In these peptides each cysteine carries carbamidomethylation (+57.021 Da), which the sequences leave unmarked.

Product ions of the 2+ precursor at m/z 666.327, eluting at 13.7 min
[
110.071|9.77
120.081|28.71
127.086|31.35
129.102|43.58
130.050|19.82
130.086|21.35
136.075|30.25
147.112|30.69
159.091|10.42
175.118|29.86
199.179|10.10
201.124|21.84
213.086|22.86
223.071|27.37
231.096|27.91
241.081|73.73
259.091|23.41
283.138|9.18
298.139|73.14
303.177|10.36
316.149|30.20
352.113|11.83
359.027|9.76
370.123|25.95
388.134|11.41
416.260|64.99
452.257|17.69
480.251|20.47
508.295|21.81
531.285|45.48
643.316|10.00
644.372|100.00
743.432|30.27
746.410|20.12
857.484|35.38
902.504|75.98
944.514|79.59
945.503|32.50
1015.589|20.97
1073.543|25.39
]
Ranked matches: {"[Acetyl]-DTESNVLDLQR": 0.85, "something else": 0.15}
PTMs: acetylation on the N-terminus
Elemental formula: C54H90N16O23
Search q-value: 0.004
From protein: Myosin-2 heavy chain (mhcA, P08799)
Taxon: Dictyostelium discoideum
Precursor neutral mass: 1330.639 Da
Identified fragments: y5 644.372, y8 944.514, b2-H2O 241.081, y3 416.260, y4 531.285, y7 857.484, y6 743.432, y1 175.118, a2 231.096, b3-H2O 370.123, y9 1073.543, b2 259.091, a1 130.050, b3 388.134, y2 303.177

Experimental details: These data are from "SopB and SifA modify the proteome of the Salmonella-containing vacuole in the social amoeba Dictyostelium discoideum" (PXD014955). The study covers Dictyostelium discoideum and Salmonella enterica subsp. enterica serovar Typhimurium str. 14028S. Experimental condition: fraction: gel slice 2. Digested with trypsin. The measurements used Q Exactive as the mass spectrometer and HCD for fragmentation.